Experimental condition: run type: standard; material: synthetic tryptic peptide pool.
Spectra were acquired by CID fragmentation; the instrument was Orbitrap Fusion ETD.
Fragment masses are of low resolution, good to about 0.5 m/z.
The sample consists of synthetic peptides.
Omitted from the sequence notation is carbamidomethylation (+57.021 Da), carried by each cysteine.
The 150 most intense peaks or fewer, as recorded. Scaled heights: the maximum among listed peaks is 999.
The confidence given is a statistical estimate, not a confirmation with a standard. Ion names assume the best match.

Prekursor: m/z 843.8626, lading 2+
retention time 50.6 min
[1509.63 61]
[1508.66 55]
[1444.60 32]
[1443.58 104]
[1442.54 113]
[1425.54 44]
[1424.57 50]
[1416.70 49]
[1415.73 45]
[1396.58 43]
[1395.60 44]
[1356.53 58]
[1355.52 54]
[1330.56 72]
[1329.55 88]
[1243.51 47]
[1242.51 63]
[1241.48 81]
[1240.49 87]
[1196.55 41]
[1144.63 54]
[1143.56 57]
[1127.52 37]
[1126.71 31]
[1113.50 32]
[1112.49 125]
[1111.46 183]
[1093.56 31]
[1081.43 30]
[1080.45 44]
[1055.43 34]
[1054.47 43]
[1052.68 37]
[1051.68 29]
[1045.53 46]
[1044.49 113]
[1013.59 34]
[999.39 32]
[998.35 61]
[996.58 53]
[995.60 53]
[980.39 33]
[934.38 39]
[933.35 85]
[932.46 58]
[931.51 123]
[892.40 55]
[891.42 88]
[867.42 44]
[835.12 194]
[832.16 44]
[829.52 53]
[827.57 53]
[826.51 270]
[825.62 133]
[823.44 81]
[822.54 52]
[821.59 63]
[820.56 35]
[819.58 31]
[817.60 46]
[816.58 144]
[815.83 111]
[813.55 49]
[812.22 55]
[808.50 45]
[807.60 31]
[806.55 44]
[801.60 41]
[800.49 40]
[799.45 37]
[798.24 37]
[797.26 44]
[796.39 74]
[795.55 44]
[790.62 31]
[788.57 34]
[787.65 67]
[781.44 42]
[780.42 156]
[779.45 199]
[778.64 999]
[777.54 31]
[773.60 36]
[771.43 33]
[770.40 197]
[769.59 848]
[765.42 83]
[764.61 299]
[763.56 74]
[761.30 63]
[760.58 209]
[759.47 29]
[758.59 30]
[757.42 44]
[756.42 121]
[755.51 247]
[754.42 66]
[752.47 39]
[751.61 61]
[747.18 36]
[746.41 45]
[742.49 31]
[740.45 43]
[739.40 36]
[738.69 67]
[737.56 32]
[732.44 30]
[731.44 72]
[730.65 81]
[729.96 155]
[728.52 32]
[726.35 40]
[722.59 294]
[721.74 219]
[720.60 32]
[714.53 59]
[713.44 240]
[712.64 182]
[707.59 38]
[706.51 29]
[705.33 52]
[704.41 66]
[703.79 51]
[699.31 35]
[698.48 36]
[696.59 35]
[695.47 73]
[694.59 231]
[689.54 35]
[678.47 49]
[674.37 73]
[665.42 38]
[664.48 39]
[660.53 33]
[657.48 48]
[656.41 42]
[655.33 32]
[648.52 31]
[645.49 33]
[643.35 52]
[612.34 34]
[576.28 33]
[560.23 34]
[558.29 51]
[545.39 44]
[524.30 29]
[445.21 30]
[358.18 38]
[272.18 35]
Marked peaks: b(3) at 358.18, b(4) at 445.21, b(5)-H2O at 558.29, b(5) at 576.28, b(12) 2+ at 721.74, y(12) 2+ at 729.96, y(6) at 754.42, b(13)-H2O 2+ at 769.59, b(13) 2+ at 778.64, b(7) at 796.39, b(7) isotope at 797.26, parent-H2O 2+ at 835.12, y(7) at 891.42, y(7) isotope at 892.40, b(8) at 933.35, b(8) isotope at 934.38, y(8) at 1054.47, y(8) isotope at 1055.43, b(9) at 1080.45, b(9) isotope at 1081.43, y(9)-H2O at 1093.56, y(9) at 1111.46, y(9) isotope at 1112.49, b(10) at 1240.49, b(10) isotope at 1241.48, y(11) at 1329.55, y(11) isotope at 1330.56, b(11) at 1355.52, b(12)-H2O at 1424.57, b(12)-H2O isotope at 1425.54, b(12) at 1442.54, b(12) isotope at 1443.58
Possible identities:
  DLESMGYHFCDSLL	0.99
Molecular formula: C73H107N17O25S2
Calculated mass: 1685.7065 Da
Precursor error: +2.4 ppm
Bond coverage: 12 of 13
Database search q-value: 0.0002
Neutral mass: 1685.711 Da